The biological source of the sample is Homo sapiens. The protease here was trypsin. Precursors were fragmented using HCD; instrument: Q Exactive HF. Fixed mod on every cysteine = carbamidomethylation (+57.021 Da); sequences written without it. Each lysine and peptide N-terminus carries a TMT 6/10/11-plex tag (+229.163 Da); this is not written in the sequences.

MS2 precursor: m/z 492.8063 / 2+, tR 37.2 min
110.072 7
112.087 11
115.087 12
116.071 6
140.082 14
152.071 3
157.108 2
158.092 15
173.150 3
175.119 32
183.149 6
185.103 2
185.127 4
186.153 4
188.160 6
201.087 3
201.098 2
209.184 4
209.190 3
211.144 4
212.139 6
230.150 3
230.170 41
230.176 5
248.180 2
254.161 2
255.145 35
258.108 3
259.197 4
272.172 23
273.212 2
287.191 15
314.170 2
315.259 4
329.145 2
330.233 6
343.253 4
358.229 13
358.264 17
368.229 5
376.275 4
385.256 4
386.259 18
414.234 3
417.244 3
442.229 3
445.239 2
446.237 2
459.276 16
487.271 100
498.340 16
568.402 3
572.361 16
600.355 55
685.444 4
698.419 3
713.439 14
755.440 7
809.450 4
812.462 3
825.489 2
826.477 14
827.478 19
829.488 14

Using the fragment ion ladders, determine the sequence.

The precursor m/z of 492.8063 at charge 2+ translates to a neutral mass of 983.598 Da.

The y-ion series, read from the C-terminus, with a start of 19.018 (water plus a proton):
y1 175.119: +156.101 = R
y2 272.172: +97.053 = P
y3 385.256: +113.084 = L/I
y4 498.340: +113.084 = L/I
y6 698.419: +200.079 = possibly A + E
Whole peptide (MH+) minus the last y ion: 286.19 = G with the terminal +229.16

b ladder (N-terminus first), start = proton (1.007):
b1 287.191: +286.184 = G with the terminal +229.16
b2 358.229: +71.038 = A
b3 487.271: +129.042 = E
b4 600.355: +113.084 = L/I
b5 713.439: +113.084 = L/I
From: last b ion; to: whole peptide (MH+ - H2O); difference: 253.16 = possibly P + R

The spectrum matches GAEILPR, whose calculated mass is 983.597 Da. Note that the steps do not separate L from I.

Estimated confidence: 99%
Fragment ions: b3 at 487.271, b4 at 600.355, tag ion at 230.170, y2-NH3 at 255.145, y1 at 175.119, y2 at 272.172, y4 at 498.340, a4 at 572.361, a3 at 459.276, b1 at 287.191, y1-NH3 at 158.092, b5 at 713.439, b2 at 358.229, imm(R-NH3) at 112.087, a2 at 330.233, int. LP-CO at 183.149, y3-NH3 at 368.229, y3 at 385.256, a5 at 685.444, a1 at 259.197, int. LP at 211.144, int. AE at 201.087, y6 at 698.419, y2-H2O at 254.161, int. AEI at 314.170, y1-H2O at 157.108